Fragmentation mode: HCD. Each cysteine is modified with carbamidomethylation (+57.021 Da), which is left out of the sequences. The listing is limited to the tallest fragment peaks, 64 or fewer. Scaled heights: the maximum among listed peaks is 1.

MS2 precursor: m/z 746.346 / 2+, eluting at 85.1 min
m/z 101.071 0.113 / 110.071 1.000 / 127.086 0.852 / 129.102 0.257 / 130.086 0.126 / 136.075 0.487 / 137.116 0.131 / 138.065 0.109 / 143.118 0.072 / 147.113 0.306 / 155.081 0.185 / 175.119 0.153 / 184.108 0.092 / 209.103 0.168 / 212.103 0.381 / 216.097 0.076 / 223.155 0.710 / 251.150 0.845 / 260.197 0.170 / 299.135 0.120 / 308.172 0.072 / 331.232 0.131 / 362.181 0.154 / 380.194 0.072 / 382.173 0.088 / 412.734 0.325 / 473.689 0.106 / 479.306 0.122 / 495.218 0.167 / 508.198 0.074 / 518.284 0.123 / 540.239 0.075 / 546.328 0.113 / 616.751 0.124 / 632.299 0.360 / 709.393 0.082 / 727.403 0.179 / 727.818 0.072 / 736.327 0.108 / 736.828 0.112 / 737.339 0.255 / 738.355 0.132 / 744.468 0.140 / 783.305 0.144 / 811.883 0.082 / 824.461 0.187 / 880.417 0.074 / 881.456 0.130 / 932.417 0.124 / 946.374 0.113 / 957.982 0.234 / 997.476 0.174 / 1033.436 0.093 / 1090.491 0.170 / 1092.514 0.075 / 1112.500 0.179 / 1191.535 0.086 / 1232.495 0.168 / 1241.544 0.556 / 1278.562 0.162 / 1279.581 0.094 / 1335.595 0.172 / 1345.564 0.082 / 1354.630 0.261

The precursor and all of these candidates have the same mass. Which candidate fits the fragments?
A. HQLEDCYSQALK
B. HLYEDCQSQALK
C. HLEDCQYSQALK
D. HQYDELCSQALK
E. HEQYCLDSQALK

C.

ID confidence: almost certain, 99%
What each peak is: 101.071: Q immonium, 110.071: H immonium, 129.102: y1-H2O+, 130.086: y1-NH3+, 136.075: Y immonium, 147.113: y1+, 216.097: int SQ, 223.155: a2+, 251.150: b2+, 260.197: y2+, 331.232: y3+, 362.181: b3-H2O+, 380.194: b3+, 473.689: b7++, 495.218: b4+, 508.198: b8-H2O++, 546.328: y5+, 616.751: b10++, 709.393: y6+, 737.339: p-H2O++, 783.305: b6+, 946.374: b7+, 997.476: y8+, 1112.500: y9+, 1232.495: b10+, 1241.544: y10+, 1354.630: y11+